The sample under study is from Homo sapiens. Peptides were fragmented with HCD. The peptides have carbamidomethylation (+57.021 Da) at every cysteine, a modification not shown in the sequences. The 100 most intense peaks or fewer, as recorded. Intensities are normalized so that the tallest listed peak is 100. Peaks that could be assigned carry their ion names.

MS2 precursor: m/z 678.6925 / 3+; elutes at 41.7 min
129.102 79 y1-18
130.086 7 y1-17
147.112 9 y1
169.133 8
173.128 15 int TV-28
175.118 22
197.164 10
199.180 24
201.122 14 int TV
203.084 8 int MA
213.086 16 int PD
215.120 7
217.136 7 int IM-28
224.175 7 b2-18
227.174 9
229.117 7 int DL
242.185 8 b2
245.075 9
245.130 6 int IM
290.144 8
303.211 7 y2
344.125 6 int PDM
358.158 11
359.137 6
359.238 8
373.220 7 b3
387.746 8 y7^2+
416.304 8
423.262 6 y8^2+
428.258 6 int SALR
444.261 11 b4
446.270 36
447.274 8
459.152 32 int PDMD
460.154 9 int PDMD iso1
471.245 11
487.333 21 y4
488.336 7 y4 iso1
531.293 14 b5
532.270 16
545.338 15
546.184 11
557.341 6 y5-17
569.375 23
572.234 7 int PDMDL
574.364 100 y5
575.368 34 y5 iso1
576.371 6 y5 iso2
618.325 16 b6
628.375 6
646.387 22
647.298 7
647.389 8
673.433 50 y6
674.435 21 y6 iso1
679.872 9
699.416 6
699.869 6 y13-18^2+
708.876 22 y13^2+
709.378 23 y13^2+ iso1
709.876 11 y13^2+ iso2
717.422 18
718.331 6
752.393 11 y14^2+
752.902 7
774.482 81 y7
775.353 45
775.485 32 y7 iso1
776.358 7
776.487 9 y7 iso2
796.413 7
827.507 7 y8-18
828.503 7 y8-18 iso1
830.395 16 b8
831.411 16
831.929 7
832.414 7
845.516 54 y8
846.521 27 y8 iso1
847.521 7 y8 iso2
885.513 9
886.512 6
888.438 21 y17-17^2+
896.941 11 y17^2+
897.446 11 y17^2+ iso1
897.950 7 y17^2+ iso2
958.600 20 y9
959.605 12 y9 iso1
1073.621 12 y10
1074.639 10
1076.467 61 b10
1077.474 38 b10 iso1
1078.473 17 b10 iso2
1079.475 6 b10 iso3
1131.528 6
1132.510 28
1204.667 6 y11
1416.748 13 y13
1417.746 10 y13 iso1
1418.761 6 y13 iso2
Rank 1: KIMASSPDMDLATVSALRK
Assignment confidence: 0.99
Other possibilities: none close
Elemental formula: C86H152N24O28S2; Share of listed intensity explained: 70%; Taxon: Homo sapiens; Order not fixed by the main ion series: K1-I2, P7-D8, A16-L17